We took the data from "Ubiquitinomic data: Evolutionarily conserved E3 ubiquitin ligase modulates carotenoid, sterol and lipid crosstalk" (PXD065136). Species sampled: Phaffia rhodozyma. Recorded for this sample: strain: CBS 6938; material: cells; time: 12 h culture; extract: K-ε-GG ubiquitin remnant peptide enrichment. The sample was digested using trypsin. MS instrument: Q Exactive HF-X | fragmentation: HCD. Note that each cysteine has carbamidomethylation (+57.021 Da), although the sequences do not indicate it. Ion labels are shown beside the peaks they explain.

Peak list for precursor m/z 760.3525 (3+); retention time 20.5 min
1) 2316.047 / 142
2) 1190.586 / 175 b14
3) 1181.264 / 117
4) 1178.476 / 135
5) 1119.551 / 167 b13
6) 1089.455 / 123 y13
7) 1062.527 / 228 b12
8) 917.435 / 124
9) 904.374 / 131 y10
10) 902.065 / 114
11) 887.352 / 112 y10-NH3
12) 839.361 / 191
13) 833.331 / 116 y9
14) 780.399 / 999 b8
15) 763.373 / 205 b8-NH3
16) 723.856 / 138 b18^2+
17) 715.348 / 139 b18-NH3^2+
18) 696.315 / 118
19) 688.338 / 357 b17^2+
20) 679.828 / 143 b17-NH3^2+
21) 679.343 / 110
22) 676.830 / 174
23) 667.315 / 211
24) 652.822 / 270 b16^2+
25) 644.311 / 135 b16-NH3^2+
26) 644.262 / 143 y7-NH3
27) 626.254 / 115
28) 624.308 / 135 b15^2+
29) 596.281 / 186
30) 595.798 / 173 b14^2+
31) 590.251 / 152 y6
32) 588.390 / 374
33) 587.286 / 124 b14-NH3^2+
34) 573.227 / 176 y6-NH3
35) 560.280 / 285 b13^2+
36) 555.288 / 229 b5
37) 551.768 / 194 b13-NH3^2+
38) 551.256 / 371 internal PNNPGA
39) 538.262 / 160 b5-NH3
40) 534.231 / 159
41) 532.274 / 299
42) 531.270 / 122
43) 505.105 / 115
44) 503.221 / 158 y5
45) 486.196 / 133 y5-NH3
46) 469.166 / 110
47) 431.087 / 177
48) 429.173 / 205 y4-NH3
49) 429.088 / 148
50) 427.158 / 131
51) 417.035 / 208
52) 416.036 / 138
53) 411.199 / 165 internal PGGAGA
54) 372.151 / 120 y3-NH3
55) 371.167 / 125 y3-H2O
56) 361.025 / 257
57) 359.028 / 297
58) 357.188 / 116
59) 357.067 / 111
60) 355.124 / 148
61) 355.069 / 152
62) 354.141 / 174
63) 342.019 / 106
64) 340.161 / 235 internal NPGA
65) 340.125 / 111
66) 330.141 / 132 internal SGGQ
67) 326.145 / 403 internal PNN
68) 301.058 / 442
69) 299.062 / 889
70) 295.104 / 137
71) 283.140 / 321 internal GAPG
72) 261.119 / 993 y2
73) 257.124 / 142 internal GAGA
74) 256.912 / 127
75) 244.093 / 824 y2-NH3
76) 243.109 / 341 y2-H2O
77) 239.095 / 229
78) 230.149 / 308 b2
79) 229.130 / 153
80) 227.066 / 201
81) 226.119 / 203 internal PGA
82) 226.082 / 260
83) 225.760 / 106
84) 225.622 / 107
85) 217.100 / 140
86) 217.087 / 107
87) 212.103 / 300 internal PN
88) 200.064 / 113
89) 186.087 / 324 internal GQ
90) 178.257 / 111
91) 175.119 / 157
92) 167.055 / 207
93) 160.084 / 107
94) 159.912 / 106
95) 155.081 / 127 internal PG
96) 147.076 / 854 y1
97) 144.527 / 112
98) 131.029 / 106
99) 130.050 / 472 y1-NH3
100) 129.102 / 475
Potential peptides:
- TKPNNPGAPGGAGAGGAAGDASGGQNQ - 98%
Modified residues: none
Chemical formula: C90H143N33O37
Error: +1.5 ppm
Matched intensity: 57%
Bond coverage: 14 of 26
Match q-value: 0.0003